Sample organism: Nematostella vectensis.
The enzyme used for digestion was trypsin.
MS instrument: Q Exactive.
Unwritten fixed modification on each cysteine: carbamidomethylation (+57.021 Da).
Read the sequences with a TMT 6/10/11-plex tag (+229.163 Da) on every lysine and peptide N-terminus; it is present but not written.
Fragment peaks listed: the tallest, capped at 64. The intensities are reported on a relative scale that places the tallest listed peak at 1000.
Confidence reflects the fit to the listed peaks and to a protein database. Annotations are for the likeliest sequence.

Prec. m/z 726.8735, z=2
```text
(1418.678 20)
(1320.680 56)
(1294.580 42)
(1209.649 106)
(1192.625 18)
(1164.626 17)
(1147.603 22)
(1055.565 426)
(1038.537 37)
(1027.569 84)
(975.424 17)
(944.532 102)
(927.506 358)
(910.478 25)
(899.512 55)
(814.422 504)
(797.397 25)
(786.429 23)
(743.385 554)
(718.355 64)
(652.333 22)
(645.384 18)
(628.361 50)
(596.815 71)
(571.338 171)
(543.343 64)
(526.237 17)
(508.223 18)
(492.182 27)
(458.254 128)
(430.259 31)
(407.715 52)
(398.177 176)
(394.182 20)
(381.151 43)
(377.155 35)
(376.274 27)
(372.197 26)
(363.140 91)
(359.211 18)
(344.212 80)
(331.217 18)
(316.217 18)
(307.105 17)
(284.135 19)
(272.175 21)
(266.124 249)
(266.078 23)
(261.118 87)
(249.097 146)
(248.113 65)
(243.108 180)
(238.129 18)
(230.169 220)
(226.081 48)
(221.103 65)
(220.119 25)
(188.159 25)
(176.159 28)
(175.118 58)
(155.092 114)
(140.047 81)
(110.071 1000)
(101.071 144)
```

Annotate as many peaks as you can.
y2 +QN at 261.118, y3 +H at 398.177, y4 +Q at 526.237, b1 +N at 344.212, b2 +N at 458.254, b3 +I at 571.338, b4 +G at 628.361, b5 +D at 743.385, b6 +A at 814.422, b7 +L at 927.506, b8 +Q at 1055.565, b9 +H at 1192.625, b9^2 at 596.815, b10 +Q at 1320.680, y2-H2O at 243.108, y3-NH3 at 381.151, y4-H2O at 508.223, b6-NH3 at 797.397, b7-NH3 at 910.478, b8-NH3 at 1038.537, b10-NH3^2 at 652.333, a1 at 316.217, a2 at 430.259, a3 at 543.343, a6 at 786.429, a7 at 899.512, a8 at 1027.569, a9 at 1164.626, p-NH3^2 at 718.355, internal QH-CO at 238.129, internal QH at 266.124, internal QHQ at 394.182, immonium Q at 101.071, immonium H at 110.071, intact tag at 230.169

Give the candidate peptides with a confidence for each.
NNIGDALQHQN, 99%

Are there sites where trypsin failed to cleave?
None present.

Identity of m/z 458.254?
For m/z 458.254, the assignment is b2: the first 2 residues (NN), charge 1+.